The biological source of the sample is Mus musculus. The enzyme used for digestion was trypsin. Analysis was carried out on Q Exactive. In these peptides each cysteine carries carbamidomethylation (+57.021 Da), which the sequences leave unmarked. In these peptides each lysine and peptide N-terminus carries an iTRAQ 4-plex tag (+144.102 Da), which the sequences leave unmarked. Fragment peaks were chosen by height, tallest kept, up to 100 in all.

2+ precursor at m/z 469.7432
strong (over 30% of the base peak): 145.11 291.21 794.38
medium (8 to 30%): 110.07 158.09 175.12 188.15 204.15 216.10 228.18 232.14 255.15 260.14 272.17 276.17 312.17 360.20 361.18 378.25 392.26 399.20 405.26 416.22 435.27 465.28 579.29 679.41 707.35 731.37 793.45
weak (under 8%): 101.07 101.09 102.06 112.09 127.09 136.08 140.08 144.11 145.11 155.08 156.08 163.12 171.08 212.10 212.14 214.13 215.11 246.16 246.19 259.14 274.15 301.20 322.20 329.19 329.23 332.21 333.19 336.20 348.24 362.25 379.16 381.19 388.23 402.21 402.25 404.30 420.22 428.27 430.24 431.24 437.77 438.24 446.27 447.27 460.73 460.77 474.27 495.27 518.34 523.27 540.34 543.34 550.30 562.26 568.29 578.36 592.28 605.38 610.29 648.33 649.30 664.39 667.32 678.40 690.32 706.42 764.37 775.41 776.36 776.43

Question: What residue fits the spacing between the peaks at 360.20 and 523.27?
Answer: A residue mass of 163.06, that of tyrosine (Y), matches the observed gap of 163.07.

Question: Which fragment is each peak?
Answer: 145.11 is intact tag, 175.12 is y1, 255.15 is y2-NH3, 707.35 is y6, 232.14 is b1, 312.17 is y3-NH3, 579.29 is y5, 416.22 is y4, 204.15 is a1, 360.20 is b2, 158.09 is y1-NH3, 399.20 is y4-NH3, 272.17 is y2, 523.27 is b3, 495.27 is a3, 136.08 is Imm-Y, 667.32 is b5, 329.19 is y3, 690.32 is y6-NH3, 112.09 is Imm-R-NH3, 562.26 is y5-NH3, 649.30 is b5-H2O, 101.07 is Imm-Q, 592.28 is b4-H2O, 332.21 is a2, 764.37 is b6, 379.16 is internal QYS, 610.29 is b4

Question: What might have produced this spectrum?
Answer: SQYSGPR - 0.99

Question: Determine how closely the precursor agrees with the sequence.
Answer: The calculated m/z equals 469.7442; accordingly, the error equals -2.2 ppm.

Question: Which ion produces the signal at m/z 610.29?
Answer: At m/z 610.29: b4, corresponding to the first 4 residues (SQYS), charge 1+.

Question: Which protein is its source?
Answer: Acrosin (Acr, P23578), residues 407 to 413.